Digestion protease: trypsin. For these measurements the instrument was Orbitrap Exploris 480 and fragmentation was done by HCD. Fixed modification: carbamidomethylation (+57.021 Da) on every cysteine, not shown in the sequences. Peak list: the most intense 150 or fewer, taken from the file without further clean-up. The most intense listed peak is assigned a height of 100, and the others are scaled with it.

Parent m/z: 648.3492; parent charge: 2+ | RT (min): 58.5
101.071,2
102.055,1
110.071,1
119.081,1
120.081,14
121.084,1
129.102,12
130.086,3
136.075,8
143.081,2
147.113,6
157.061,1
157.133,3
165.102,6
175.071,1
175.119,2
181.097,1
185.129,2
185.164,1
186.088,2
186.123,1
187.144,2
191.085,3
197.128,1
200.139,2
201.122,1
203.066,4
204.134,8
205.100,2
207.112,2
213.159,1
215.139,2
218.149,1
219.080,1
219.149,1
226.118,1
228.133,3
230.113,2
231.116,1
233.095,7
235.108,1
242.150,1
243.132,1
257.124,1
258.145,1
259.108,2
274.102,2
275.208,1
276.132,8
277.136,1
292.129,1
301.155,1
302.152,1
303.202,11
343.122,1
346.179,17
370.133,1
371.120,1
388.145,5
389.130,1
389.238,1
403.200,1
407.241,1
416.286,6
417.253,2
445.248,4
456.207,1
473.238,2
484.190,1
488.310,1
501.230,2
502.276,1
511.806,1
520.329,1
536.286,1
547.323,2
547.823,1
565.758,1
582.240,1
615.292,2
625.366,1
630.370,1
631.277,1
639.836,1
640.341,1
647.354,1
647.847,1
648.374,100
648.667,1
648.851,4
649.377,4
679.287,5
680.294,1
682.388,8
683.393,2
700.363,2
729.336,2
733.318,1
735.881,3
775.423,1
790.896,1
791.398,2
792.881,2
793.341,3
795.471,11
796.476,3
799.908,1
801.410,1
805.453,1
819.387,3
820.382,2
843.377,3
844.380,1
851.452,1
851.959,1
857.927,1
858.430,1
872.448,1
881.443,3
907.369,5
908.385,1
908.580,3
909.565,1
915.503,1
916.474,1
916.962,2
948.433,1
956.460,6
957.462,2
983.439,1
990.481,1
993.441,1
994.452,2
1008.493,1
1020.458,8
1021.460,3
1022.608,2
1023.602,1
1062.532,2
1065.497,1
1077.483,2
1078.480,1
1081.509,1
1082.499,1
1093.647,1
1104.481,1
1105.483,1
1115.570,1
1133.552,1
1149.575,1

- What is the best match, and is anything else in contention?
  SDANIIGHVLEK (firm, 99%)

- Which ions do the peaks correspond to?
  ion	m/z
y1	147.113
y3	389.238
y4	488.310
y5	625.366
y6	682.388
y7	795.471
y9	1022.608
y9++	511.806
y10++	547.323
b2	203.066
b3	274.102
b4	388.145
b5	501.230
b11	1149.575
y1-H2O	129.102
y1-NH3	130.086
y2-H2O	258.145
b4-H2O	370.133
b4-NH3	371.120
a2	175.071
a5	473.238
parent-NH3++	639.836
immonium E	102.055
immonium H	110.071
y10++ iso1	547.823
parent-NH3++ iso1	640.341
y6 iso1	683.393
y7 iso1	796.476
y9 iso1	1023.602
Probably mixed in: FQLNNPM[+15.9949]MER, charge 2, m/z 648.30; its peaks: y1 175.119, b2 276.132, y4 582.240, y5 679.287, y7 907.369, y8 1020.458